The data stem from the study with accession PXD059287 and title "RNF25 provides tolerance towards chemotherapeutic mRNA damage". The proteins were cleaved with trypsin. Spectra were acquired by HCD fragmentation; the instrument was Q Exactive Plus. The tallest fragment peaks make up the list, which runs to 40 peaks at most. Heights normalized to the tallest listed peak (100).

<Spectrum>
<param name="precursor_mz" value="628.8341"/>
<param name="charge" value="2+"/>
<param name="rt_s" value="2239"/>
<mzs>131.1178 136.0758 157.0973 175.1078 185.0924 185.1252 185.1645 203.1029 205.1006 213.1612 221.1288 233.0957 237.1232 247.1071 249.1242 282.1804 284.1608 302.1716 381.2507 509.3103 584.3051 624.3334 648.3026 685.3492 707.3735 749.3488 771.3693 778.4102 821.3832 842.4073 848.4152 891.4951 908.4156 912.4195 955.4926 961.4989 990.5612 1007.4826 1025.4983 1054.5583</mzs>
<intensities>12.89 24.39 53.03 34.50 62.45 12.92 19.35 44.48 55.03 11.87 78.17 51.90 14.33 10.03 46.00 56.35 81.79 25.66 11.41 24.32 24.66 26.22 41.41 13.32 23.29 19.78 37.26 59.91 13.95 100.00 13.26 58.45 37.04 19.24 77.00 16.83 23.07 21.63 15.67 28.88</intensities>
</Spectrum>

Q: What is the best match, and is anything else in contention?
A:
1. TTVLAM(+15.99)DQVPR(+10.01) - 0.99

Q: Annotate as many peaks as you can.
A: 842.41 y7; 284.16 b3-18; 955.49 y8; 185.09 b2-18; 778.41 y7-64; 891.50 y8-64; 282.18 y2; 203.10 b2; 771.37 y6; 175.11 a2; 1054.56 y9; 624.33 y5; 302.17 b3; 509.31 y4; 707.37 y6-64; 990.56 y9-64; 185.16 internal-VL-28; 185.13 y1; 213.16 internal-VL; 381.25 y3

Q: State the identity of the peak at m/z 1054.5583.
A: The annotation at m/z 1054.5583 is y9, which stands for the last 9 residues (VLAMDQVPR), charge 1+.

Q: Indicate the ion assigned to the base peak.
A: That peak, m/z 842.4073, is y7: the last 7 residues (AMDQVPR), charge 1+.

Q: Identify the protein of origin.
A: NAD(P) transhydrogenase, mitochondrial (NNT, Q13423), residues 172 to 182.